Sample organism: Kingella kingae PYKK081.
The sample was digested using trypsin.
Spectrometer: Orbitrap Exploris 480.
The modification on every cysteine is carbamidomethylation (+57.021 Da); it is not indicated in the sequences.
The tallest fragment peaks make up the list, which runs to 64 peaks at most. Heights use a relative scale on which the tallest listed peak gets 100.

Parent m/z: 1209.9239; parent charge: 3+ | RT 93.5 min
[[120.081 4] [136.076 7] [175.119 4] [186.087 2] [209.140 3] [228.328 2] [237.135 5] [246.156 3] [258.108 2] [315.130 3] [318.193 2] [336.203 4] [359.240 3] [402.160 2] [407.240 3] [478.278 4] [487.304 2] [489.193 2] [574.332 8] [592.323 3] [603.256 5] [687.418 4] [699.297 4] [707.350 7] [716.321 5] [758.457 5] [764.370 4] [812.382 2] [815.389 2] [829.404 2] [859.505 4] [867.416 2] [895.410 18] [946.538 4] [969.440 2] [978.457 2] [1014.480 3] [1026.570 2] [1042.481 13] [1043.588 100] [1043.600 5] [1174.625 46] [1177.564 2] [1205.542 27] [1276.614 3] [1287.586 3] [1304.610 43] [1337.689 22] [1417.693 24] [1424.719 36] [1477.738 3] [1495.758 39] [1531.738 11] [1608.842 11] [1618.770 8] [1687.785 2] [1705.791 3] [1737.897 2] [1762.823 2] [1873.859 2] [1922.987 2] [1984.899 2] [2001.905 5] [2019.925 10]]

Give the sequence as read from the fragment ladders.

The precursor m/z of 1209.9239 at charge 3+ translates to a neutral mass of 3626.750 Da.

y ions read from the C-terminal end; the starting point is water plus a proton (19.018):
y1 175.119: +156.101 = R
y2 246.156: +71.037 = A
y3 359.240: +113.084 = L/I
y4 487.304: +128.064 = Q
y5 574.332: +87.028 = S
y6 687.418: +113.086 = L/I
y7 758.457: +71.039 = A
y8 859.505: +101.048 = T
y9 946.538: +87.033 = S
y10 1043.588: +97.050 = P
y11 1174.625: +131.037 = M
y12 1337.689: +163.064 = Y
y13 1424.719: +87.030 = S
y14 1495.758: +71.039 = A
y15 1608.842: +113.084 = L/I
y16 1737.897: +129.055 = E
MH+ - last y ion: 1889.86 = an unread stretch

b series read N-terminus first; origin at a proton (1.007):
b2 237.135: +236.128 = maybe H + V; order not shown
b3 336.203: +99.068 = V
b4 407.240: +71.037 = A
b5 478.278: +71.038 = A
b6 592.323: +114.045 = N
b7 707.350: +115.027 = D
b8 764.370: +57.020 = G
b9 895.410: +131.040 = M
b10 1042.481: +147.071 = F
b11 1205.542: +163.061 = Y
b12 1304.610: +99.068 = V
b13 1417.693: +113.083 = L/I
b14 1531.738: +114.045 = N
b15 1618.770: +87.032 = S
b16 1705.791: +87.021 = S
b17 1762.823: +57.032 = G
b19 2019.925: +257.102 = maybe A + W, or C(+57.02) + P, or E + Q; order not shown

Given the precursor mass, the b ion at 1762.823 and the y ion at 1737.897 break bonds that are 128.04 apart: Q

What the steps support is [gap 236.128]VAANDGMFYVLNSSGQELASYMPSTALSQLAR; they leave the rest open. Mass does not tell L from I, so L stands for either.

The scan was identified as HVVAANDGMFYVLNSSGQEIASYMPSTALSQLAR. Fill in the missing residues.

Gap 236.128 -> HV (236.127)
Whole peptide: calculated 3626.750 Da, measured 3626.750.

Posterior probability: 0.99
Fragment matches:
- immonium F, 120.08
- immonium Y, 136.08
- y1, 175.12
- int. AN, 186.09
- a2, 209.14
- b2, 237.14
- y2, 246.16
- int. QE, 258.11
- int. GQE, 315.13
- b3-H2O, 318.19
- b3, 336.20
- y3, 359.24
- int. SGQE, 402.16
- b4, 407.24
- b5, 478.28
- y4, 487.30
- y5, 574.33
- b6, 592.32
- y6, 687.42
- b7, 707.35
- y7, 758.46
- b8, 764.37
- y8, 859.51
- a9, 867.42
- b9, 895.41
- y9, 946.54
- a10, 1014.48
- b10, 1042.48
- y10, 1043.59
- y11, 1174.63
- b11, 1205.54
- a12, 1276.61
- b12-NH3, 1287.59
- b12, 1304.61
- y12, 1337.69
- b13, 1417.69
- y13, 1424.72
- y14-H2O, 1477.74
- y14, 1495.76
- b14, 1531.74
- y15, 1608.84
- b15, 1618.77
- b16-H2O, 1687.79
- b16, 1705.79
- y16, 1737.90
- b17, 1762.82
- b18-NH3, 1873.86
- b19-H2O, 2001.91
- b19, 2019.93